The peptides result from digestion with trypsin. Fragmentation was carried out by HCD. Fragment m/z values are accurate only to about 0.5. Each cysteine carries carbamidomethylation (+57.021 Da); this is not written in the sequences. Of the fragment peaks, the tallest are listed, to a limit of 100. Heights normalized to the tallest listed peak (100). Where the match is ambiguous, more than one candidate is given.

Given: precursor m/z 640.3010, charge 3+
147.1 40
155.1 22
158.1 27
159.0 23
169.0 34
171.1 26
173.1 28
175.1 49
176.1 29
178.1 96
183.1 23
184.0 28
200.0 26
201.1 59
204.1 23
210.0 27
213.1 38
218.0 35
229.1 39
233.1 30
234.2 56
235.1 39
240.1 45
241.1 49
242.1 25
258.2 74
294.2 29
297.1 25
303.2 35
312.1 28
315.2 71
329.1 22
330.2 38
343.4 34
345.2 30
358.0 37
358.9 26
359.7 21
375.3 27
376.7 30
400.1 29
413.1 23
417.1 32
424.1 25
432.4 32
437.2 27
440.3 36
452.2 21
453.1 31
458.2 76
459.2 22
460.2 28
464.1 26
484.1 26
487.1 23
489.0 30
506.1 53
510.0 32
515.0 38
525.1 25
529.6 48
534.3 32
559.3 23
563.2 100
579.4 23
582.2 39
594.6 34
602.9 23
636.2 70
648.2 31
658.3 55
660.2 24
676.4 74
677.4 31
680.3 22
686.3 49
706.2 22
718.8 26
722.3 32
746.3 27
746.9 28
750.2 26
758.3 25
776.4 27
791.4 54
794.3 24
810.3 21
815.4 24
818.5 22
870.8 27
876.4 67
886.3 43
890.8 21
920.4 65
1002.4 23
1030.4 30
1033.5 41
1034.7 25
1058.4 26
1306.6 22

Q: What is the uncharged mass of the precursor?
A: 1917.881 Da, found by subtracting 1.00728 from the m/z and multiplying the difference by 3.

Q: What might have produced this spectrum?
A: VEEEAQEALEDLGGSQSK (0.99)

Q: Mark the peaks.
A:
  147.1 y1
  201.1 a2
  229.1 b2
  234.2 y2
  330.2 a3
  345.2 y3-NH3
  487.1 b4
  506.1 y5
  563.2 y6
  676.4 y7
  677.4 y7 isotope
  686.3 b6
  791.4 y8
  815.4 b7
  886.3 b8
  920.4 y9
  1033.5 y10
  1034.7 y10 isotope

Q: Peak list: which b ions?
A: b2, b4, b6, b7 and b8.